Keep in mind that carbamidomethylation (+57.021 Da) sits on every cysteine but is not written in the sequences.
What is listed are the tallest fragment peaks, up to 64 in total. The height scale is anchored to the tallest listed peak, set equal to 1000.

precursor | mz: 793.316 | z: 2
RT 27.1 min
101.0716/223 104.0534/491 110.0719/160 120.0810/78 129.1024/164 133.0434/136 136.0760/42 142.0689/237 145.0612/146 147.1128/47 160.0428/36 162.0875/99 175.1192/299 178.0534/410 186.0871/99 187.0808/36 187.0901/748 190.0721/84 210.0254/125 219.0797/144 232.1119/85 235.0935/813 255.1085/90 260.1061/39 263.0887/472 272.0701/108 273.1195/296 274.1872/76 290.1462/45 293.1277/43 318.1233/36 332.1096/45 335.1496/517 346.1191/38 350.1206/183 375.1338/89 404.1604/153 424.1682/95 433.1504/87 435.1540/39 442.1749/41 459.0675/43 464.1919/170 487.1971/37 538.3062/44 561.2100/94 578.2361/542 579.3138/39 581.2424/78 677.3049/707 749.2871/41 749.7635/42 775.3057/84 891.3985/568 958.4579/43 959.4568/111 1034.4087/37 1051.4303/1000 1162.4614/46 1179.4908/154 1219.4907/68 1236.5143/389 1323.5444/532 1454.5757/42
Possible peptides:
1) MMSGQCVDVNECR 0.99
Modified residues: only the fixed ones
Calculated monoisotopic mass: 1584.6153 Da
Bond coverage: 11 of 12
Assignments: y1 at 175.1192, y2 at 335.1496, y3 at 464.1919, y4 at 578.2361, y5 at 677.3049, y7 at 891.3985, y8 at 1051.4303, y9 at 1179.4908, y10 at 1236.5143, y11 at 1323.5444, y12 at 1454.5757, b2 at 263.0887, b3 at 350.1206, y2-17 at 318.1233, y4-17 at 561.2100, y6-17 at 775.3057, y8-17 at 1034.4087, y9-17 at 1162.4614, y9-18^2 at 581.2424, y10-17 at 1219.4907, b3-18 at 332.1096, a2 at 235.0935, SG internal at 145.0612, GQ internal at 186.0871, MS internal at 219.0797, CV-28 internal at 232.1119, SGQ-18 internal at 255.1085, CV internal at 260.1061, SGQ internal at 273.1195, GQC internal at 346.1191, CVD internal at 375.1338, MSGQ internal at 404.1604, SGQC internal at 433.1504, immonium Q at 101.0716, immonium M at 104.0534, immonium C(cam) at 133.0434

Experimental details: Source species: Macrostomum lignano. enzyme=trypsin. These are HCD spectra acquired on Q Exactive.